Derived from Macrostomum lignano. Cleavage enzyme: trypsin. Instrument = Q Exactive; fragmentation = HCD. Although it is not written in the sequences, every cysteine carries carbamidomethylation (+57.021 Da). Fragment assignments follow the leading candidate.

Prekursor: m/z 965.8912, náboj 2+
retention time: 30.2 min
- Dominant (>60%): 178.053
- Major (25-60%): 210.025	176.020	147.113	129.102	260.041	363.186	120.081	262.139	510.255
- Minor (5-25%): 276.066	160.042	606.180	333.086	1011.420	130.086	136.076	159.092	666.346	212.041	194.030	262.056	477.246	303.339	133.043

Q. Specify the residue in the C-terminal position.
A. That is lysine (K).

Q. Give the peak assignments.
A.
120.081  imm F
129.102  y_1-H2O
130.086  y_1-NH3
133.043  a_1
147.113  y_1
159.092  imm W
262.139  y_2
276.066  b_2
333.086  b_3
363.186  y_3
510.255  y_4
606.180  b_6
666.346  y_6
1011.420  y_9

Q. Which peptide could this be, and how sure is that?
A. CDGSADWKDDDGVFTDK
Chance of being right: 99%

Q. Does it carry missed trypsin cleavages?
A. Missed after K8; count 1.

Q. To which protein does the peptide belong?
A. Uncharacterized protein (BOX15_Mlig025420g2, A0A267GDJ0), residues 636 to 652 (shared; other genes: 4).